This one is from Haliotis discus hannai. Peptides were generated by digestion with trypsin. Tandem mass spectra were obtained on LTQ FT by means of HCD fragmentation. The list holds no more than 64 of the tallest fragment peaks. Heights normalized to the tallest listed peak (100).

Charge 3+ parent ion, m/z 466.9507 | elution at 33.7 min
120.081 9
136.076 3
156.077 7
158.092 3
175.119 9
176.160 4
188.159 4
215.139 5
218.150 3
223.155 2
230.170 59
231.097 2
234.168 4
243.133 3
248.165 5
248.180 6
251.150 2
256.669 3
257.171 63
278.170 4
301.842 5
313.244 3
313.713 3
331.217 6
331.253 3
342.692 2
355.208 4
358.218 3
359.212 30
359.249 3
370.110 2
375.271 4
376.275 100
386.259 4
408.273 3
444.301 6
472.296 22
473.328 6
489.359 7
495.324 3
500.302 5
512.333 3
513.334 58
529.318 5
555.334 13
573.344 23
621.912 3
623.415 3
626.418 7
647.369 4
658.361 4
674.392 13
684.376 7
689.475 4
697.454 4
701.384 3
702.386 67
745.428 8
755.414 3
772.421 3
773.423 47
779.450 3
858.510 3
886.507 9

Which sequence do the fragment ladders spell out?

In neutral form, the 3+ precursor at m/z 466.9507 has a mass of 1397.830 Da.

Series: y; read from: C-terminus; start: water plus a proton (19.018):
y1 376.275: +357.257 = K(+229.16)
y2 513.334: +137.059 = H
y3 626.418: +113.084 = L/I
y4 697.454: +71.036 = A
Going from the last y ion to the whole peptide (MH+): 701.38 = a gap (residues unknown)

Reading the b ions from the N-terminus, with a proton (1.007) as the start:
b1 359.212: +358.205 = E with the terminal +229.16
b2 472.296: +113.084 = L/I
b3 573.344: +101.048 = T
b4 702.386: +129.042 = E
b5 773.423: +71.037 = A
b6 886.507: +113.084 = L/I
Mass difference, last b ion to MH+ minus H2O: 494.32 = a gap that could be H + K(+229.16)

The matched peptide reads (+229.16)-EITEALHK(+229.16) and has a calculated mass of 1397.828 Da. Caveat: nothing in these steps tells L from I.

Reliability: 0.99
Assignments:
376.275 y1
513.334 y2
257.171 y2^2
626.418 y3
313.713 y3^2
697.454 y4
359.212 b1
472.296 b2
573.344 b3
702.386 b4
773.423 b5
886.507 b6
359.249 y1-NH3
495.324 y2-H2O
555.334 b3-H2O
684.376 b4-H2O
755.414 b5-H2O
331.217 a1
444.301 a2
674.392 a4
745.428 a5
858.510 a6
215.139 int IT
223.155 int LH-CO
231.097 int TE
251.150 int LH
230.170 cleaved tag